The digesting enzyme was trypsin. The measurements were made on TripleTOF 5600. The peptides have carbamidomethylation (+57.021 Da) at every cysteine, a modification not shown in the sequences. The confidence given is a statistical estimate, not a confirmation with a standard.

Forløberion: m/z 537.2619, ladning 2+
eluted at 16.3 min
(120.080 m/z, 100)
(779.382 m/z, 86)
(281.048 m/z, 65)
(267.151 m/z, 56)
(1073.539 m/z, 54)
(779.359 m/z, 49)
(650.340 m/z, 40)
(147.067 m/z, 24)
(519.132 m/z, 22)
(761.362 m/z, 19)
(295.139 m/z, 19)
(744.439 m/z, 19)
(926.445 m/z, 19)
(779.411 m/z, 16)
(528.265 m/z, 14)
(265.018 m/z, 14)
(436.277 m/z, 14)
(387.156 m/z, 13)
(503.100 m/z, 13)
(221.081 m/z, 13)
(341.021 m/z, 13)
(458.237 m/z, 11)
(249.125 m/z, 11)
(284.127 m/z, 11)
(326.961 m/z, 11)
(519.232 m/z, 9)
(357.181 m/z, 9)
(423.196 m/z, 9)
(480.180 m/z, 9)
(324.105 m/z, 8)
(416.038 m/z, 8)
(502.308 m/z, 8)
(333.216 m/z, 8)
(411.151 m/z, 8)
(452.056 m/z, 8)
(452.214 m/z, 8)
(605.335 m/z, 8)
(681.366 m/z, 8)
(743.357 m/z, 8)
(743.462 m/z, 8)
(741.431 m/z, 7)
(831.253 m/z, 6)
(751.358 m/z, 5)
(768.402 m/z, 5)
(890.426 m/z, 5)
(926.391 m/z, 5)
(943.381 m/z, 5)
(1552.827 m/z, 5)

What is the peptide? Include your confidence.
FFETTDSVK, 98%

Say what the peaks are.
immonium F 120.080
a2 267.151
b2 295.139
y3 333.216
prec-H2O++ 528.265
y6 650.340
y7-H2O 761.362
y7 779.382
y8 926.445

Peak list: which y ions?
y3, y6, y7 and y8.

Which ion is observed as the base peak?
m/z 120.080, ion immonium F, the immonium ion of phenylalanine.

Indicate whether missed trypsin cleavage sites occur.
No missed cleavages.

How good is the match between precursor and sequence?
The theoretical m/z is 537.2611, which gives an error of +1.4 ppm.